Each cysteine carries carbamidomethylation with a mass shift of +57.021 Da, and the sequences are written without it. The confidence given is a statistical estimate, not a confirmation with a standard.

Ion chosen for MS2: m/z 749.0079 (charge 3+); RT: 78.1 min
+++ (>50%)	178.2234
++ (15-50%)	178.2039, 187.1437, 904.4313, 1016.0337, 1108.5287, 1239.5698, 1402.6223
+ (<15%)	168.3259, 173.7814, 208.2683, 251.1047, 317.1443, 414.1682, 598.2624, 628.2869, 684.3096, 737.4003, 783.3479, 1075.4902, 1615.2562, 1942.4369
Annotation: y(9) = 1108.5287, y(10) = 1239.5698, y(7) = 904.4313, y(11) = 1402.6223, y(12)^2 = 783.3479, y(5) = 628.2869, b(3) = 317.1443, int. SYY = 414.1682
Assignment: TSQLSYYYMGFYIHSCPK (90%)
Mass error: -0.1 ppm
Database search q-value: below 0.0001
From protein: Arginyl-tRNA--protein transferase 1 (ATE1, O95260)
Location: 398-415
Species: Homo sapiens
Precursor neutral mass: 2244.002 Da
Order not shown by the fragments: T1-Q3, L4-Y6, G10-F11, Y12-I13, H14-K18

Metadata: The analysed material came from Homo sapiens. Peptides were generated by digestion with trypsin. Instrument = Orbitrap Fusion Lumos; fragmentation = HCD.